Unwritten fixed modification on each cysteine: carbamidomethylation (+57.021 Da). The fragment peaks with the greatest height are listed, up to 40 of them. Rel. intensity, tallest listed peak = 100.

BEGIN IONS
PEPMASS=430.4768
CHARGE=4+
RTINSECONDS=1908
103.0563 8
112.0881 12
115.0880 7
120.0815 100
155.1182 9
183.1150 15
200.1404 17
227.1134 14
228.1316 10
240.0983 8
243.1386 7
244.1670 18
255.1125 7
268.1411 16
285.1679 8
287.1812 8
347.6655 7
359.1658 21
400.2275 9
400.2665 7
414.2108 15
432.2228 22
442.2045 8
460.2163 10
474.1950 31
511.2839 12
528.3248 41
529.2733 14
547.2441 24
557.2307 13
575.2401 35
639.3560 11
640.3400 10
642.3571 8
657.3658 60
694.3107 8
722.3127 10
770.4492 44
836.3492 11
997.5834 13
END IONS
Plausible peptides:
#1 DSRDTFNLLEQRPK (high)
Modified residues: none
Theoretical neutral mass: 1717.8747 Da
Marked peaks:
  120.0815 imm(F)
  657.3658 y5
  770.4492 y6
  528.3248 y4
  575.2401 b5
  474.1950 b4
  547.2441 a5
  359.1658 b3
  244.1670 y2
  414.2108 internal EQR
  557.2307 b5-H2O
  997.5834 y8
  112.0881 imm(R-NH3)
  639.3560 y5-H2O
  836.3492 b7
  722.3127 b6
  460.2163 internal SRDT
  640.3400 y5-NH3
  285.1679 internal QR
  694.3107 a6
  400.2665 y3

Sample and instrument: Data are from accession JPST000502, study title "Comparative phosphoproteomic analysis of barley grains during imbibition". Cleavage enzyme: trypsin. MS/MS acquired on TripleTOF 5600.